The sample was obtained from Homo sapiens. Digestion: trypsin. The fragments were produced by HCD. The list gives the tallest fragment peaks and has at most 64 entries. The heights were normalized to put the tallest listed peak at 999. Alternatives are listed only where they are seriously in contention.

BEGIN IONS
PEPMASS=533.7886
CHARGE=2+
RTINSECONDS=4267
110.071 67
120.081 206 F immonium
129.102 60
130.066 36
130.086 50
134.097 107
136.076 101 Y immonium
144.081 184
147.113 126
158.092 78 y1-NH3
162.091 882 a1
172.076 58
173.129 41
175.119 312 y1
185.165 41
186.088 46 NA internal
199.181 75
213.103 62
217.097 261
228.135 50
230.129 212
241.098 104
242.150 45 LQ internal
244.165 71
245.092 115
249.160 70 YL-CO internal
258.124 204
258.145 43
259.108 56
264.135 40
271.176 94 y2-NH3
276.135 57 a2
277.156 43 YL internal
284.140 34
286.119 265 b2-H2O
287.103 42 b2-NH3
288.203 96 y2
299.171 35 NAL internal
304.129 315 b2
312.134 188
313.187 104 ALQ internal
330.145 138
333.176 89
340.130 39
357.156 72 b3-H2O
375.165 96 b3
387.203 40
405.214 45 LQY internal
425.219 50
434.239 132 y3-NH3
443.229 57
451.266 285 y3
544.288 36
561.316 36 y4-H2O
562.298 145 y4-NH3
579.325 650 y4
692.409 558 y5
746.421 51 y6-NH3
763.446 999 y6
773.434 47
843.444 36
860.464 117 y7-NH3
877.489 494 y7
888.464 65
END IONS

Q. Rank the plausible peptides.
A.
  (+42.01)-FNALQYLR [secure]